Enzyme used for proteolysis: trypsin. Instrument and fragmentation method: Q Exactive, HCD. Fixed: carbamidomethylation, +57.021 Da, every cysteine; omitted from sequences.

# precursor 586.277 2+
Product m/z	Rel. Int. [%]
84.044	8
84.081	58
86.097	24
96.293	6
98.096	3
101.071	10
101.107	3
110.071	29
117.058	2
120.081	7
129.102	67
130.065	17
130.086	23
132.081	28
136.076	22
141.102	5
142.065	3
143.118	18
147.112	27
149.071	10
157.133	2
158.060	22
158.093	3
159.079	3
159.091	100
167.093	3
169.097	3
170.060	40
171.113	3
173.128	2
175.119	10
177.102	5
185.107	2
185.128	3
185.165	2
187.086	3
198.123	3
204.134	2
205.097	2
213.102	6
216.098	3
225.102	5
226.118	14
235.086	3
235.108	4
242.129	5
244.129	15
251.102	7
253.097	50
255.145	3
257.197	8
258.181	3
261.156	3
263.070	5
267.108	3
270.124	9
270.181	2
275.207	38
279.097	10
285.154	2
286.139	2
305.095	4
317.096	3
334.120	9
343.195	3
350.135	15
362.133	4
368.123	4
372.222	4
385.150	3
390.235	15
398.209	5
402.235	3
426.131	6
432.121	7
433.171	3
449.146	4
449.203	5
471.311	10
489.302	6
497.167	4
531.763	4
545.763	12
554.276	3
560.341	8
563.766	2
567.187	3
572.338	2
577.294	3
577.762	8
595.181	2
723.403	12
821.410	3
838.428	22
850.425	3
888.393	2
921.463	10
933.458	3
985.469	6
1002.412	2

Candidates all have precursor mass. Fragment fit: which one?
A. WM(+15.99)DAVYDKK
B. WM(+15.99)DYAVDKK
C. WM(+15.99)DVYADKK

B, which is WM(+15.99)DYAVDKK. Per candidate, the matched b and y ions number 8 for A, 10 for B and 8 for C.

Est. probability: 0.99
Peaks accounted for:
147.112  y(1)
275.207  y(2)
390.235  y(3)
489.302  y(4)
560.341  y(5)
723.403  y(6)
838.428  y(7)
985.469  y(8)
334.120  b(2)
449.146  b(3)
129.102  y(1)-H2O
130.086  y(1)-NH3
257.197  y(2)-H2O
258.181  y(2)-NH3
372.222  y(3)-H2O
821.410  y(7)-NH3
921.463  y(8)-CH4SO
270.124  b(2)-CH4SO
385.150  b(3)-CH4SO
554.276  precursor-CH4SO++
577.762  precursor-NH3++
286.139  int. AVD
343.195  int. VDK
350.135  int. DYA
426.131  int. M(+15.99)DY
449.203  int. DYAV
497.167  int. M(+15.99)DYA
84.081  immonium K-NH3
101.107  immonium K
136.076  immonium Y
159.091  immonium W